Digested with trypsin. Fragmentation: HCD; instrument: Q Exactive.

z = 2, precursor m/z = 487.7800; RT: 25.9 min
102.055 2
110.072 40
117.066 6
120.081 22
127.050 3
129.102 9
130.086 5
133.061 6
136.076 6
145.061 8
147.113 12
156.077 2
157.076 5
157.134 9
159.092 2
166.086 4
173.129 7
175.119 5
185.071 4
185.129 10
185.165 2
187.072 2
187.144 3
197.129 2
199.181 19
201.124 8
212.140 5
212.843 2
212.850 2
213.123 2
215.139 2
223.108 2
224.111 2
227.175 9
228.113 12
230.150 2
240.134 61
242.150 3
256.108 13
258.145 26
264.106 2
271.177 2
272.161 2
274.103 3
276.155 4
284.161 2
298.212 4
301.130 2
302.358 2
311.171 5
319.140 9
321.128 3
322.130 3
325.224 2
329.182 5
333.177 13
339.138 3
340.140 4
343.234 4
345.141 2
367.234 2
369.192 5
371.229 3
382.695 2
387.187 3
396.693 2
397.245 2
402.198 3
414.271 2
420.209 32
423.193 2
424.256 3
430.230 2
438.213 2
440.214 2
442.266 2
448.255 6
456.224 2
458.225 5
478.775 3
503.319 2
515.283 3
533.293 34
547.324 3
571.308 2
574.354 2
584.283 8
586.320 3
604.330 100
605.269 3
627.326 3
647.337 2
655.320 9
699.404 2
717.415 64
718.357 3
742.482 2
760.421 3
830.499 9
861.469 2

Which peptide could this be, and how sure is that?
GSLLALSGEK
Reliability: 0.99

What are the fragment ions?
102.055 = imm(E) | 117.066 = a_2 | 127.050 = b_2-H2O | 129.102 = y_1-H2O | 130.086 = y_1-NH3 | 145.061 = b_2 | 147.113 = y_1 | 157.134 = int(LA-CO) | 173.129 = int(SL-CO) | 185.129 = int(LA) | 187.072 = int(GE) | 199.181 = int(LL-CO) | 201.124 = int(SL) | 227.175 = int(LL) | 230.150 = a_3 | 240.134 = b_3-H2O | 258.145 = b_3 | 272.161 = int(ALS) | 274.103 = int(SGE) | 276.155 = y_2 | 298.212 = int(LLA) | 329.182 = int(ALSG) | 333.177 = y_3 | 343.234 = a_4 | 371.229 = b_4 | 387.187 = int(LSGE) | 402.198 = y_4-H2O | 414.271 = a_5 | 420.209 = y_4 | 424.256 = b_5-H2O | 442.266 = b_5 | 478.775 = precursor-H2O++ | 515.283 = y_5-H2O | 533.293 = y_5 | 586.320 = y_6-H2O | 604.330 = y_6 | 699.404 = b_8 | 717.415 = y_7 | 830.499 = y_8

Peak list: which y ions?
y1, y2, y3, y4, y5, y6, y7 and y8.

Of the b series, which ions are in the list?
b2, b3, b4, b5 and b8.

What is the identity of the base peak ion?
The peak at m/z 604.330 is the ion y_6, which here means the last 6 residues (ALSGEK), charge 1+.

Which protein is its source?
Alpha-2-macroglobulin (NCTC12000_01797, A0A378K9B0), residues 452 to 461; number of other genes with the same peptide: 5.